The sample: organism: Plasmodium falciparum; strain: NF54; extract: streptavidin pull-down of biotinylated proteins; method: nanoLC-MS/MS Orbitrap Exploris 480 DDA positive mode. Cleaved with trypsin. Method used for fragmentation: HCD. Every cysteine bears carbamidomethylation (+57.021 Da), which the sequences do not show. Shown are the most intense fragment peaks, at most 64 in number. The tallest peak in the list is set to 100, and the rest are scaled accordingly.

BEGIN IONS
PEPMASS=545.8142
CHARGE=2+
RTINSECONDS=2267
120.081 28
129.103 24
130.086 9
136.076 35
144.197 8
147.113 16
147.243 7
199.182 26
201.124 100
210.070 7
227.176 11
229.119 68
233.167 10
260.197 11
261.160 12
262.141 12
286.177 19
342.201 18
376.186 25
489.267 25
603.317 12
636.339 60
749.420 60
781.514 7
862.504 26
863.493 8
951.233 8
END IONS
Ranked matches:
  DLIIFLNDK | 99%
Modified residues: none
Elemental formula: C51H83N11O15
Monoisotopic mass: 1089.6070 Da
Share of listed intensity explained: 81%
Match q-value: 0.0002
Measured neutral mass: 1089.614 Da
Annotated peaks: 120.081 (imm F); 129.103 (y1-H2O); 130.086 (y1-NH3); 147.113 (y1); 199.182 (internal-LI-CO); 201.124 (a2); 227.176 (internal-LI); 229.119 (b2); 233.167 (internal-IF-CO); 261.160 (internal-IF); 262.141 (y2); 342.201 (b3); 376.186 (y3); 489.267 (y4); 636.339 (y5); 749.420 (y6); 862.504 (y7)